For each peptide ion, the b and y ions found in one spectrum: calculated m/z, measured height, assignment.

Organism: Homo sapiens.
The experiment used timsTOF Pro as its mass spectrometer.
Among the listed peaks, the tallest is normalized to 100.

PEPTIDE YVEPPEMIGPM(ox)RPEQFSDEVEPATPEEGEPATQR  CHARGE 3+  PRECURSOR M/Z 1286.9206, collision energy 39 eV
303.1775 20 y2
392.1816 20 b3
758.3792 10 y7
1113.5171 21 y10
1113.5286 11 b10
1214.5648 18 y11
1239.0536 28 b21^2+
1287.5800 100 b22^2+

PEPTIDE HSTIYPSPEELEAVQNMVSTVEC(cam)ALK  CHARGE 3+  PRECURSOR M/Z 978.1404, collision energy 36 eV
331.2340 29 y3
439.2299 41 b4
491.2646 59 y4
503.7655 5 y9^2+
571.2617 64 b10^2+
602.2933 100 b5
620.3073 54 y5
626.3073 56 y11^2+
692.3250 56 b12^2+
719.3756 38 y6
727.8436 88 b13^2+
739.8707 49 y13^2+
777.3777 54 b14^2+
786.3781 28 b7
820.4233 25 y7
841.4070 77 b15^2+
898.4285 22 b16^2+
907.4553 45 y8
963.9487 53 b17^2+
1006.5237 39 y9
1013.4830 55 b18^2+
1056.9989 51 b19^2+
1137.5642 19 y10
1141.5160 7 b10
1166.0640 31 y21^2+
1221.5782 49 b22^2+
1251.6072 51 y11
1337.1122 39 b24^2+
1379.6658 36 y12

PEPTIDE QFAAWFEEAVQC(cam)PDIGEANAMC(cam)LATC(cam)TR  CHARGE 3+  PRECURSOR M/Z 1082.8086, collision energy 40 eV
542.2408 46 y9^2+
721.3661 88 y6
881.3968 100 y7
1083.4744 57 y9
1307.6055 66 b11

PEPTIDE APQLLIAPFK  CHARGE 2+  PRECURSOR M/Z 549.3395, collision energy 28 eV
391.2340 64 y3
410.2398 52 b4
462.2711 56 y4
523.3239 46 b5
575.3552 44 y5
636.4079 48 b6
688.4392 43 y6
801.5233 100 y7
929.5818 6 y8

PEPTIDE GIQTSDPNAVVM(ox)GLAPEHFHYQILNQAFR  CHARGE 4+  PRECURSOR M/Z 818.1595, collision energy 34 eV
299.1714 100 b3
400.2191 49 b4
487.2511 16 b5
602.2780 40 b6
635.3260 38 y5
645.3411 62 y10^2+
748.4100 16 y6
787.4048 25 y12^2+
813.3737 40 b8
851.9261 35 y13^2+
861.4941 29 y7
884.4108 23 b9
900.4525 50 y14^2+
935.9710 21 y15^2+
983.4792 26 b10
989.5527 27 y8
992.5131 36 y16^2+
1021.0237 22 y17^2+
1082.5476 16 b11
1094.5415 32 y18^2+
1144.0757 54 y19^2+
1152.6160 15 y9
1193.6099 21 y20^2+
1286.6045 19 b13

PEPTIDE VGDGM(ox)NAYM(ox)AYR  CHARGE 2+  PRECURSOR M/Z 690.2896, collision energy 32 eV
272.1241 72 b3
409.2194 54 y3
590.2239 54 b6
719.3181 100 y5
790.3552 45 y6
904.3982 8 y7
1280.5034 39 y11

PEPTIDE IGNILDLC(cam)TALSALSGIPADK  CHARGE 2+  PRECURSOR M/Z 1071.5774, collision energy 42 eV
285.1557 52 b3
430.2296 75 y4
511.3239 36 b5
600.3351 45 y6
687.3672 46 y7
871.4883 34 y9
958.5204 43 y10
1000.5132 18 b9
1071.5503 21 b10
1071.6045 100 y11
1403.7198 42 y14

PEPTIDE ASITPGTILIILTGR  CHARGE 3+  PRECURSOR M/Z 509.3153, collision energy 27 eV
333.1881 100 y3
559.3562 37 y5
628.3301 59 b7
672.4403 55 y6
785.5244 39 y7
854.4982 52 b9
898.6084 26 y8

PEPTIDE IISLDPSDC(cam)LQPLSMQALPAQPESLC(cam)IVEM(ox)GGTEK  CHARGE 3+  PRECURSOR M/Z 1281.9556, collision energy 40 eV
377.2031 73 y3
542.3184 34 b5
638.2814 90 y6
639.3712 100 b6
767.3240 72 y7
783.3629 67 y14^2+
847.3922 39 y15^2+
866.3924 61 y8
931.4371 91 y17^2+
1087.5270 89 y20^2+
1114.5449 45 b10
1242.6035 34 b11
1252.5912 47 y11
1253.1053 88 y23^2+
1365.6610 55 y25^2+
1452.7402 91 b13
1539.7723 39 b14
1565.7186 76 y14